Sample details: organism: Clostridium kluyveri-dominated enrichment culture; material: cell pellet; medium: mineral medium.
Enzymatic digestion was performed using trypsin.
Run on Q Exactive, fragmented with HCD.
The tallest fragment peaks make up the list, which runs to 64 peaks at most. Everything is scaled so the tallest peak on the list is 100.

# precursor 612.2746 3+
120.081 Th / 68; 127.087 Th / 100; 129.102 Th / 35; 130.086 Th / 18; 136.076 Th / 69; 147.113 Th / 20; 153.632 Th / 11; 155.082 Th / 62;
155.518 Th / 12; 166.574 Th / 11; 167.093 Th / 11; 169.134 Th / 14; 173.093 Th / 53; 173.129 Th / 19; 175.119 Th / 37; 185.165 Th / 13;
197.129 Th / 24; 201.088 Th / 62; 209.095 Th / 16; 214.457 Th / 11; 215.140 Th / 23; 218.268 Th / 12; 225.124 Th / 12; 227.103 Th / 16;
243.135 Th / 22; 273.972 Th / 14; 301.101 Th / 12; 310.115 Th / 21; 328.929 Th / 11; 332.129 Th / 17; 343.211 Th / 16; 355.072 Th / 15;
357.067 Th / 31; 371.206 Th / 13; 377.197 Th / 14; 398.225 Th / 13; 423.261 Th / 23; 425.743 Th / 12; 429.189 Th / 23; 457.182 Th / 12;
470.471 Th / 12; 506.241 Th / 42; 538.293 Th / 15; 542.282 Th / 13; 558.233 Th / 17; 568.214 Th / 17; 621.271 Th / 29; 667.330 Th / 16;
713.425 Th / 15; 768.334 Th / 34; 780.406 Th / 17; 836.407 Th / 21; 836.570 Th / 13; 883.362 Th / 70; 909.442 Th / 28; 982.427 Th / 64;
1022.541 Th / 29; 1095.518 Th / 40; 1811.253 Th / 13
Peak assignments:
mz,ion
120.08,imm F
127.09,a2
155.08,b2
175.12,y1
310.12,DGH internal
332.13,EAM internal
377.20,y3
457.18,FDGH internal
506.24,y4
621.27,y5
768.33,y6
883.36,y7
982.43,y8
1095.52,y9
Suggested sequence: GPEFDGHLVDFDEAMR
Conf.: 0.99
Calculated mass: 1833.7992 Da; Error: +1.5 ppm; Order taken from the database: G1-P2, E3-H7, A14-M15